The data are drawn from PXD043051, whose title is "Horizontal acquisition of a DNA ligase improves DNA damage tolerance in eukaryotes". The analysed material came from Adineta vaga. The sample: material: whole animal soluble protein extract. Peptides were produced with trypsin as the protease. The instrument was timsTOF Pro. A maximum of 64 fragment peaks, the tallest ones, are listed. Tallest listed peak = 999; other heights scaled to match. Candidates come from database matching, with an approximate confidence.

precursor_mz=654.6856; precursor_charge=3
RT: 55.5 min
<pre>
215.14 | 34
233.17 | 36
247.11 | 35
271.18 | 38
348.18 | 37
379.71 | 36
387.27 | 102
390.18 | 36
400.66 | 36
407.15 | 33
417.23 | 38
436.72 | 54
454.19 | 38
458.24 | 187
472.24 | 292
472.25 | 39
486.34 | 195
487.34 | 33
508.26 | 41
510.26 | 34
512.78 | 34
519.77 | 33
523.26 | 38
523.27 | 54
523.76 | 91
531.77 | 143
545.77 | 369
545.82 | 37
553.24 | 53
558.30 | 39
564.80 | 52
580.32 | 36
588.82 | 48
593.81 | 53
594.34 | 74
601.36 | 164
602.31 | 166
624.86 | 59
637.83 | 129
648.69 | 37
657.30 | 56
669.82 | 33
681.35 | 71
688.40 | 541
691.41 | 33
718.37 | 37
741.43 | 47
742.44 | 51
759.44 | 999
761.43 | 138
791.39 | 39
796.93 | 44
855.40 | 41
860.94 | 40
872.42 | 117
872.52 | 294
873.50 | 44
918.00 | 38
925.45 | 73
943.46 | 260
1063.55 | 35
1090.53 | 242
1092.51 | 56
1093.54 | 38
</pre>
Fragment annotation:
y2-NH3: 271.18
y3: 387.27
b7(2+): 436.72
b8(2+): 472.24
y4: 486.34
b9(2+): 545.77
y10(2+): 545.82
b10-NH3(2+): 593.81
b5: 594.34
y5: 601.36
b10(2+): 602.31
b11(2+): 637.83
prec-H2O(3+): 648.69
b12(2+): 681.35
y6: 688.40
y7-H2O: 741.43
y7: 759.44
b7-NH3: 855.40
y15(2+): 860.94
b7: 872.42
y8: 872.52
b8-H2O: 925.45
b8: 943.46
b9: 1090.53
Matches:
- KLSHQYDAFLASDVVIR: 0.99
Modifications: none; Mass error: -1.1 ppm; Matched intensity: 69%; Backbone bonds with an ion: 10 of 16; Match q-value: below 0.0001; Measured neutral mass: 1961.035 Da